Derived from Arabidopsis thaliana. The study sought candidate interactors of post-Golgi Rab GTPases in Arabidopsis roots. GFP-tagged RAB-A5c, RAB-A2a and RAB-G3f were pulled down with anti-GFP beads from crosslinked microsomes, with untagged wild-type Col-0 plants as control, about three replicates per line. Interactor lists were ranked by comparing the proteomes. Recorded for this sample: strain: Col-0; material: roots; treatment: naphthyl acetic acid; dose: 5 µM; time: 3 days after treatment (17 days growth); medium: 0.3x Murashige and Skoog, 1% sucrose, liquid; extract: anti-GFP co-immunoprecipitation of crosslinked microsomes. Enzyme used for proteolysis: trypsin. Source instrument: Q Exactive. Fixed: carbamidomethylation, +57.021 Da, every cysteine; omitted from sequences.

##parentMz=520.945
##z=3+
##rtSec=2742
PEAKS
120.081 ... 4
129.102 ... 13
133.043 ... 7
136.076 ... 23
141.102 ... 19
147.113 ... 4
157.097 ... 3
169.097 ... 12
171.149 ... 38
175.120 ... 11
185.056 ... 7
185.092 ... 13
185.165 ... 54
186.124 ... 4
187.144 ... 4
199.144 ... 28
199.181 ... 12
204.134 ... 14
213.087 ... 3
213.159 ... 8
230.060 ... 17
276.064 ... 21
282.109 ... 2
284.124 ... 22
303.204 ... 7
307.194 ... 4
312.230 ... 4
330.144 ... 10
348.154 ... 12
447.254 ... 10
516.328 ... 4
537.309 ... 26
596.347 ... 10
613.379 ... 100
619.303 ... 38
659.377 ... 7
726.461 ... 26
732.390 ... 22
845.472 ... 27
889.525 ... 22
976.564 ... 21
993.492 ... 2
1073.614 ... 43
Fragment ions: y1 (175.120), y4 (516.328), y5 (613.379), y5++ (307.194), y6 (726.461), y7 (889.525), y8 (976.564), y9 (1073.614), y9++ (537.309), b2 (213.159), y5-NH3 (596.347), a2 (185.165), int(PS-CO) (157.097), int(PS) (185.092), int(DP) (213.087), int(CD) (276.064), int(PSY-H2O) (330.144), int(PSY) (348.154), imm(C(cam)) (133.043), imm(Y) (136.076)
Proposed peptide: IVCDPSYLPNKVR (99%)
PTMs: only the fixed ones; Formula: C69H113N19O20S; Backbone bonds with an ion: 8 of 12; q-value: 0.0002; Precursor neutral mass: 1559.813 Da; Stretches of unproven order: I1-V2, C3-D4, N10-V12